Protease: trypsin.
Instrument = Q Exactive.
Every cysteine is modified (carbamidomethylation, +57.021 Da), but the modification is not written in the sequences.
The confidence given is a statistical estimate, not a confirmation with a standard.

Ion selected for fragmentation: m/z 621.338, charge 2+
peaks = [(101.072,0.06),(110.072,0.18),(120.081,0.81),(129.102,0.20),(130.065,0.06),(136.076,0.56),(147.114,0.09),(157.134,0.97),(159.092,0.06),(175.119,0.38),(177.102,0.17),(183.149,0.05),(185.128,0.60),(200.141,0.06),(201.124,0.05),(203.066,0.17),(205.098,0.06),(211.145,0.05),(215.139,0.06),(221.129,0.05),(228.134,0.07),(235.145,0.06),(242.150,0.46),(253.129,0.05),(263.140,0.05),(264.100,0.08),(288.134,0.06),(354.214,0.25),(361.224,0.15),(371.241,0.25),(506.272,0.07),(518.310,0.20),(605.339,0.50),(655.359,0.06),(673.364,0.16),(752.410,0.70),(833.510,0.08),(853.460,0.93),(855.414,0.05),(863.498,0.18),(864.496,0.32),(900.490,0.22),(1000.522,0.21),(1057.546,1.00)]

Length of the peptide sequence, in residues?
It contains 11 residues.

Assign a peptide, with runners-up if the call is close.
ALGFTFSFPVR
Assignment confidence: high

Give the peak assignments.
y1 at 175.119, y3 at 371.241, y4 at 518.310, y5 at 605.339, y6 at 752.410, y7 at 853.460, y8 at 1000.522, y9 at 1057.546, b2 at 185.128, b3 at 242.150, y3-NH3 at 354.214, a2 at 157.134, int GF-CO at 177.102, int GF at 205.098, immonium F at 120.081

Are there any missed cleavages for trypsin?
No missed cleavages.

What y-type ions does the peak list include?
y1, y3, y4, y5, y6, y7, y8 and y9.

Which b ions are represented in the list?
b2 and b3.

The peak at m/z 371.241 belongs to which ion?
You are looking at y3 at m/z 371.241, which corresponds to the last 3 residues (PVR), charge 1+.